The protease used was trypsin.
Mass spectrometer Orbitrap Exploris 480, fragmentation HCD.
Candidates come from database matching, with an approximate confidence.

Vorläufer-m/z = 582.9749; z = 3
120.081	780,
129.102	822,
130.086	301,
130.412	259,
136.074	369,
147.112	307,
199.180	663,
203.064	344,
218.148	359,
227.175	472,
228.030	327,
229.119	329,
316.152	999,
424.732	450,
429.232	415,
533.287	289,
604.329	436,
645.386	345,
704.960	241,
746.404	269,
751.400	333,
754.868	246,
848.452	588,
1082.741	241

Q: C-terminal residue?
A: Lysine, symbol K.

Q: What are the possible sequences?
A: SDIILLDEPFASLDAK
ID confidence: very strong, 99%
Other candidates: none close

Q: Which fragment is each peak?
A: 120.081: F immonium; 129.102: y1-H2O; 130.086: y1-NH3; 147.112: y1; 199.180: int. II-CO; 203.064: b2; 218.148: y2; 227.175: int. II; 229.119: int. DI; 316.152: b3; 424.732: y8²⁺; 429.232: b4; 533.287: y5; 604.329: y6; 751.400: y7; 848.452: y8

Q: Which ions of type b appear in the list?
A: b2, b3 and b4.

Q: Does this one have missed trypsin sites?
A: Zero.

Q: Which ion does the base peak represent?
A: Peak m/z 316.152 -> b3: the first 3 residues (SDI), charge 1+.